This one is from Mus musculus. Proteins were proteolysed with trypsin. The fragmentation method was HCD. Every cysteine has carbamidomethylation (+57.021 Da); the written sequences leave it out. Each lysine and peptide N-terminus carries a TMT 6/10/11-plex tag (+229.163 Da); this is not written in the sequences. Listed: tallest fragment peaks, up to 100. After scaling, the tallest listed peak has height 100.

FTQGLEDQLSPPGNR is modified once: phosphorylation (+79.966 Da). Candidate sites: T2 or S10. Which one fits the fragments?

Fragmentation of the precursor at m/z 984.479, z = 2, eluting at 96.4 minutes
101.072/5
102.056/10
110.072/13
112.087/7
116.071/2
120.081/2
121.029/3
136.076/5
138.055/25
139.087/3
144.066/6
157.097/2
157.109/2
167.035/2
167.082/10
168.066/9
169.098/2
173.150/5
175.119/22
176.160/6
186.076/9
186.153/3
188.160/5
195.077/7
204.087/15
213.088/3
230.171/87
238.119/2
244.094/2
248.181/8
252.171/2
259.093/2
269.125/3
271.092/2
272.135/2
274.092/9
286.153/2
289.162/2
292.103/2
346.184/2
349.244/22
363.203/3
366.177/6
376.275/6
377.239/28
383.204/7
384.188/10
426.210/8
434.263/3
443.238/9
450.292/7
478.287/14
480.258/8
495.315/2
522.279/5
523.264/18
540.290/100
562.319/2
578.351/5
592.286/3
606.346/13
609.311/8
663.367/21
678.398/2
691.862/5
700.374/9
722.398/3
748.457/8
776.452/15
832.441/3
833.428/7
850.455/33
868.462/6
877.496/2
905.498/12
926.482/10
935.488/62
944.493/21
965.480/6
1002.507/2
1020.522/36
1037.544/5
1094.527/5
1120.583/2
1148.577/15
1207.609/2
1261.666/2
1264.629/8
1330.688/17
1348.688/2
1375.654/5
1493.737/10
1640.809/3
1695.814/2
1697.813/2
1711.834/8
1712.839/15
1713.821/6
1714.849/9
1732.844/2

When tested against b4 at 663.367, b5 at 776.452 and b7 at 1020.522, the placement at S10 holds and the placement at T2 does not. The peptide is FTQGLEDQLS(+79.97)PPGNR, with the modification on S10.

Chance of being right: 99%
Fragment annotation:
imm(Q): 101.072
imm(E): 102.056
imm(R-NH3): 112.087
imm(F): 120.081
y1-H2O: 157.109
y1: 175.119
cleaved tag: 230.171
int DQ: 244.094
int PGN: 269.125
y2-NH3: 272.135
y2: 289.162
y3: 346.184
a1: 349.244
int PPGN: 366.177
b1: 377.239
y4-NH3: 426.210
y4: 443.238
a2: 450.292
b2: 478.287
y5-NH3: 523.264
y5: 540.290
a3: 578.351
b3: 606.346
y6-H3PO4: 609.311
b4: 663.367
y7-H3PO4: 722.398
a5: 748.457
b5: 776.452
y8-H3PO4: 850.455
a6: 877.496
b6: 905.498
precursor-H3PO4 2+: 935.488
y9-H3PO4: 965.480
b7-H2O: 1002.507
b7: 1020.522
y10-H3PO4: 1094.527
a8: 1120.583
b8: 1148.577
y11-H3PO4: 1207.609
b9: 1261.666
y12-H3PO4: 1264.629
b10-H3PO4: 1330.688
y14-H3PO4: 1493.737